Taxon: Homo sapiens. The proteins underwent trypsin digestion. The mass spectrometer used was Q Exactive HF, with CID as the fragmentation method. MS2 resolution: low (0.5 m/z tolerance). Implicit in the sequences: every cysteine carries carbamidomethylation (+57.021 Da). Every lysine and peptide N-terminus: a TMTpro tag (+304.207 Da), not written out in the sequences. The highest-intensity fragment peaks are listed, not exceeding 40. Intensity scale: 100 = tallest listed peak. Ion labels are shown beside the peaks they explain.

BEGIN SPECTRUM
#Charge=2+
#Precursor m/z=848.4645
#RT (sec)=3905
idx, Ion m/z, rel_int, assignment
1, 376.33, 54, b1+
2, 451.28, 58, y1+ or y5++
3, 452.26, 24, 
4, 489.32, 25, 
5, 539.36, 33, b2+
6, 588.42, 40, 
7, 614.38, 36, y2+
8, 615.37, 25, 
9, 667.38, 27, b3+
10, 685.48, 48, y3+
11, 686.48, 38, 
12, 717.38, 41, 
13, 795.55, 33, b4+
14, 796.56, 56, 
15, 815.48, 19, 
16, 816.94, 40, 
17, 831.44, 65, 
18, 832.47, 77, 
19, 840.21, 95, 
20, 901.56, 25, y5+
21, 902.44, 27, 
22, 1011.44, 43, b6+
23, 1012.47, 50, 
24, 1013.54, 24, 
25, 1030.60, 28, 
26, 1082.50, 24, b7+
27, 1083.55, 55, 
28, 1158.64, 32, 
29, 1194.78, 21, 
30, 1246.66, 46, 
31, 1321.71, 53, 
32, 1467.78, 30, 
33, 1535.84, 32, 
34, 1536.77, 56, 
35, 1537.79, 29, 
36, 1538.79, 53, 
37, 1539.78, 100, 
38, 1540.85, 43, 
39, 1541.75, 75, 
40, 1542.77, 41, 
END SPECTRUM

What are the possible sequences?
AYQQSEAYK [high, 99%]

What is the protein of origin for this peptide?
SWI/SNF-related matrix-associated actin-dependent regulator of chromatin subfamily E member 1-related (HMG20B, Q9P0W2), residues 136 to 144.